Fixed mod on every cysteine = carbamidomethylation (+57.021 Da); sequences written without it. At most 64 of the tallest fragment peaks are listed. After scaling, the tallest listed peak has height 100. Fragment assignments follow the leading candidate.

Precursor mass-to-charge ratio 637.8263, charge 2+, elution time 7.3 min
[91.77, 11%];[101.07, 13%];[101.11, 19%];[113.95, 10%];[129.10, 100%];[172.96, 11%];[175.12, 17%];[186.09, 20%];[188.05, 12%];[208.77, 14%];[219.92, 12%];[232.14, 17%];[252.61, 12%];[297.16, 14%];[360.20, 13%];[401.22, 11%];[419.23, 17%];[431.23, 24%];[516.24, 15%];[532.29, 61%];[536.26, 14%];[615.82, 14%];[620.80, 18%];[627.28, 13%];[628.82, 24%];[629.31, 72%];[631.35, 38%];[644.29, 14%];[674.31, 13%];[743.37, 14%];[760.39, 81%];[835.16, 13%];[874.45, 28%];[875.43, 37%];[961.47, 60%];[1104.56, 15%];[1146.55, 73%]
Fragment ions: immonium Q = 101.07 | a1 = 101.11 | y1 = 175.12 | internal-GQ = 186.09 | y2 = 232.14 | b3-NH3 = 297.16 | y3 = 360.20 | b4 = 401.22 | y4 = 431.23 | y5 = 532.29 | y10-H2O^2 = 536.26 | b6-NH3 = 627.28 | p-H2O^2 = 628.82 | p-NH3^2 = 629.31 | y6 = 631.35 | b6 = 644.29 | b7 = 743.37 | y7 = 760.39 | y8 = 874.45 | y9 = 961.47 | y11 = 1146.55
Call: KGQSNEVTAQGR, high, 99%
PTMs: none; Molecular formula: C50H87N19O20; Precursor error: +0.4 ppm; Intensity explained: 67%; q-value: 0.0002; Protein: Probable pectinesterase/pectinesterase inhibitor 20 (PME20, O22256); Position in protein: 419-430; Observed mass: 1273.638 Da; Stretches of unproven order: G2-Q3

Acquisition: Recorded for this sample: organism: Arabidopsis thaliana; strain: Columbia; material: native 2D gel piece of submerged culture medium; genotype: wild type; medium: B5 liquid medium with 1% sucrose; extract: in-gel Lys-C/trypsin digest. Protein cleavage by trypsin. Run on Q Exactive, fragmented with HCD.